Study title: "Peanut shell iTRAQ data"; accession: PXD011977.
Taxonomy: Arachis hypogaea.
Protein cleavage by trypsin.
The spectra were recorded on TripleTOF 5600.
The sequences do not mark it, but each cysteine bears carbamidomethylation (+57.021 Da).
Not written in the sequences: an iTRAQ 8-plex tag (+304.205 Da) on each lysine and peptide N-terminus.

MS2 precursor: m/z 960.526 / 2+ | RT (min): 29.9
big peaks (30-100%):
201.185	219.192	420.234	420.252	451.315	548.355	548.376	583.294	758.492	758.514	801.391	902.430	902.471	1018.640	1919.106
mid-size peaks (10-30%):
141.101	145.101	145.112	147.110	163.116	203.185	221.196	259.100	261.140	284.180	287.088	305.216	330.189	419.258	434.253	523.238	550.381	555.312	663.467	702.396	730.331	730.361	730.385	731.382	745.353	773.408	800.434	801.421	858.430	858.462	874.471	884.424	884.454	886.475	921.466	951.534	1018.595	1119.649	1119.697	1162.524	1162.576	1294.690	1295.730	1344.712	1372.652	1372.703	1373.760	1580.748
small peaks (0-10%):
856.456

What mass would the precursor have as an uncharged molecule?
Using (m/z − 1.00728) × 2, the mass is 1919.037 Da.

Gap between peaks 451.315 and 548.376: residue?
The separation is 97.061, consistent with proline (P) at residue mass 97.053.

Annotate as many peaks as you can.
| m/z | ion |
|---|---|
| 420.234 | b1 |
| 451.315 | y1 |
| 548.376 | y2 |
| 555.312 | a2 |
| 583.294 | b2 |
| 730.361 | b3 |
| 758.514 | y4 |
| 773.408 | a4 |
| 801.421 | b4 |
| 884.454 | b5-H2O |
| 902.471 | b5 |
| 951.534 | precursor-H2O^2+ |
| 1018.640 | y6 |
| 1119.649 | y7 |
| 1162.576 | b7 |
| 1344.712 | a9 |
| 1372.703 | b9 |

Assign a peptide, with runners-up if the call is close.
DYFATPYPLPK, probability 99%

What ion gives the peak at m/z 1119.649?
For m/z 1119.649, the assignment is y7: the last 7 residues (TPYPLPK), charge 1+.

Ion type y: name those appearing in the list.
y1, y2, y4, y6 and y7.

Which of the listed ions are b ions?
b1, b2, b3, b4, b5, b7 and b9.

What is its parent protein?
Aminopeptidase (Ahy_A08g038721, A0A445BU74), residues 249 to 259.